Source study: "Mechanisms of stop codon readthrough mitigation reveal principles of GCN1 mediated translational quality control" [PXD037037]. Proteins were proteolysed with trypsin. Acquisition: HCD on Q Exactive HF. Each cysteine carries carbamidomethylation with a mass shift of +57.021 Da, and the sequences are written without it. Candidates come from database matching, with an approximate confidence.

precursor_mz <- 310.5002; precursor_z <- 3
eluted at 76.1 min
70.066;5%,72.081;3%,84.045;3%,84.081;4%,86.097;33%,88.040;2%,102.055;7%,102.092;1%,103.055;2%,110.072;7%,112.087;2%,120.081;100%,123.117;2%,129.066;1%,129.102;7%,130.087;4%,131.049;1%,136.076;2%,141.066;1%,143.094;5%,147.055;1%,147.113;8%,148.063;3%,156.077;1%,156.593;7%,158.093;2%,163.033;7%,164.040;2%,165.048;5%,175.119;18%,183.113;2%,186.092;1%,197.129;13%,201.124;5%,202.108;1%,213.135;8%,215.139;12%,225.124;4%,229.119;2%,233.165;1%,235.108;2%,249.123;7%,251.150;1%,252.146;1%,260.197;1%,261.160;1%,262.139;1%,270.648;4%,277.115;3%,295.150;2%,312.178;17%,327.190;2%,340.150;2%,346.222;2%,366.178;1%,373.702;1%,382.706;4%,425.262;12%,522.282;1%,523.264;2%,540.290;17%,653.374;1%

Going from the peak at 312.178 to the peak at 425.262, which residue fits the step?
For a gap of 113.084, the match is leucine or isoleucine (L/I), with residue mass 113.084.

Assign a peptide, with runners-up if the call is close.
FELDLHR 0.99

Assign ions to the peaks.
Imm-F 120.081 | Imm-L/I 86.097 | y1 175.119 | y4 540.290 | y2 312.178 | y3 425.262 | y3^2 213.135 | Imm-H 110.072 | a2 249.123 | y2^2 156.593 | Imm-E 102.055 | int(LD-CO) 201.124 | y6-H2O^2 382.706 | y4^2 270.648 | Imm-E-H2O 84.045 | Imm-R-NH3 112.087 | int(LD) 229.119 | Imm-D 88.040 | y5^2 327.190 | y2-NH3 295.150 | y4-NH3 523.264 | y1-NH3 158.093 | int(LH) 251.150 | y4-H2O 522.282 | int(DLH) 366.178 | y5 653.374